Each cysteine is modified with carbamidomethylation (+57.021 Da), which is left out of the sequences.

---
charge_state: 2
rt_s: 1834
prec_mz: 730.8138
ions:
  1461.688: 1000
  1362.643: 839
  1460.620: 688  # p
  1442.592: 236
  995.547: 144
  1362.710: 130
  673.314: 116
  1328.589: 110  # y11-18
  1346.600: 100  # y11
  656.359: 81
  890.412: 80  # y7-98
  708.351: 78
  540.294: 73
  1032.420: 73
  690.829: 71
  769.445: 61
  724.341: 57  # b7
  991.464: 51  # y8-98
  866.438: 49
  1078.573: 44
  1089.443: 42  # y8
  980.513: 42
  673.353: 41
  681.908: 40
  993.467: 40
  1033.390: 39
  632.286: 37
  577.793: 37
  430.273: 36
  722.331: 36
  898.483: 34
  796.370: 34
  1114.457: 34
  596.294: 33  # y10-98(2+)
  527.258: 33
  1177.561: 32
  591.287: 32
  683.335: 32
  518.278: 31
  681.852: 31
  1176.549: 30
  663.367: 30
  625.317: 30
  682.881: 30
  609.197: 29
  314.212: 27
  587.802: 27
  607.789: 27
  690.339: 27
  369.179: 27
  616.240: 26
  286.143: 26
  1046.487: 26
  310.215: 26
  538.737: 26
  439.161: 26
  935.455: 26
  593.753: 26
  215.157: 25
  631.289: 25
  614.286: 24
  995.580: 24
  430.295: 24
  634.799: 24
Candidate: NGSLTNHFS[Phospho]FEK, probable
Theoretical neutral mass: 1459.6133 Da
Error: -0.2 ppm
Explained intensity: 21%
Protein match: Trifunctional purine biosynthetic protein adenosine-3 (GART, P22102)
Residues: 794-805
Protein's organism: Homo sapiens
Precursor neutral mass: 1459.613 Da
Residues the ladder does not order: G2-L4, T5-H7, F8-K12

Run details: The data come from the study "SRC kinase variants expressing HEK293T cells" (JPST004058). This one is from Homo sapiens. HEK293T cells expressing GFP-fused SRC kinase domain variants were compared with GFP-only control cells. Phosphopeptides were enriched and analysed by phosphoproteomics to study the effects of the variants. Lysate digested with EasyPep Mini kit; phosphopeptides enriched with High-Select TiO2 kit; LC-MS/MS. Sample details: strain: HEK293T; material: cell lysate; extract: TiO2 phosphopeptide enrichment; genotype: GFP only (control). Proteolysis was carried out with trypsin.